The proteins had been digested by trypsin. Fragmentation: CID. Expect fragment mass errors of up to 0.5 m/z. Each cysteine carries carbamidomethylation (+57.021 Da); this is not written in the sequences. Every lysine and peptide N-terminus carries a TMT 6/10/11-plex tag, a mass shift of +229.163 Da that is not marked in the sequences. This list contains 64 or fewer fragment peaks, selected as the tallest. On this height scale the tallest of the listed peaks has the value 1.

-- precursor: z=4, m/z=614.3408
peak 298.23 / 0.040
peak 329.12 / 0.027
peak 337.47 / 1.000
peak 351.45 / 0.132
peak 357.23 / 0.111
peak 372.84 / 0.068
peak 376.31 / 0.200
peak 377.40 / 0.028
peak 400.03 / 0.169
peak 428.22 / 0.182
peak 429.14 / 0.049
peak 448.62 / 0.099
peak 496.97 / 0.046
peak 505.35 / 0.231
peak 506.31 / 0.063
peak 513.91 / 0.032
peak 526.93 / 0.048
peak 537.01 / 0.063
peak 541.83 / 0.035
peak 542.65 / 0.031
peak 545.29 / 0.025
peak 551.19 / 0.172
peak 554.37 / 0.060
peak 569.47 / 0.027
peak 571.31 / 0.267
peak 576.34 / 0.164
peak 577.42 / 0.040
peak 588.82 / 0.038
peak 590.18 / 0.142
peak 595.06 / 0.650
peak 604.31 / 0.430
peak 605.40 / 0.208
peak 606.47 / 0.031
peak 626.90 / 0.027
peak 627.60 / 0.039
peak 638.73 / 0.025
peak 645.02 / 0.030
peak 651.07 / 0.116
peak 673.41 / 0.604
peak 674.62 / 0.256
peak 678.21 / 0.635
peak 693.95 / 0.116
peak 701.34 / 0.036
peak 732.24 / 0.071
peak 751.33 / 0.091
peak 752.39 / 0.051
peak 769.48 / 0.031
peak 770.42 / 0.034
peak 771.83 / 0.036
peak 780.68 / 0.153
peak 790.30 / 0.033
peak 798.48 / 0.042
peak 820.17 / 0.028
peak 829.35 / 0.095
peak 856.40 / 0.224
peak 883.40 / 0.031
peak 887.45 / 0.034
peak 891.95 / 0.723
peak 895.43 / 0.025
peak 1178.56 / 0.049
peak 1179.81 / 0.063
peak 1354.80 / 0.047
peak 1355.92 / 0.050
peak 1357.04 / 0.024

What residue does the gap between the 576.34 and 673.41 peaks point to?
That is a gap of 97.07, so it matches proline (P) (residue mass 97.05).

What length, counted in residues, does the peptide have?
Residues: 20.

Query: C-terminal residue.
Lysine, i.e. K.

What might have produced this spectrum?
VFQPPPPPPPAPSGDAPAEK (0.99)

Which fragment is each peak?
329.12 = b1, 337.47 = y4++, 351.45 = b4++, 372.84 = y5++, 376.31 = y1, 377.40 = y1 iso1, 400.03 = b5++, 505.35 = y2, 506.31 = y2 iso1, 576.34 = y3, 577.42 = y3 iso1, 604.31 = b3, 605.40 = b3 iso1, 673.41 = y4, 678.21 = b11++, 701.34 = b4, 780.68 = y14++, 798.48 = b5, 829.35 = y15++, 856.40 = b15++, 891.95 = b16++, 895.43 = b6, 1354.80 = b11, 1355.92 = b11 iso1

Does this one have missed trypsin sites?
Count: 0.

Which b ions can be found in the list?
b1, b3, b4, b5, b6, b11, b15 and b16.

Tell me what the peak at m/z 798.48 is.
Ion: b5. m/z: 798.48. Corresponds to the first 5 residues (VFQPP), charge 1+.

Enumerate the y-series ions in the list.
y1, y2, y3, y4, y5, y14 and y15.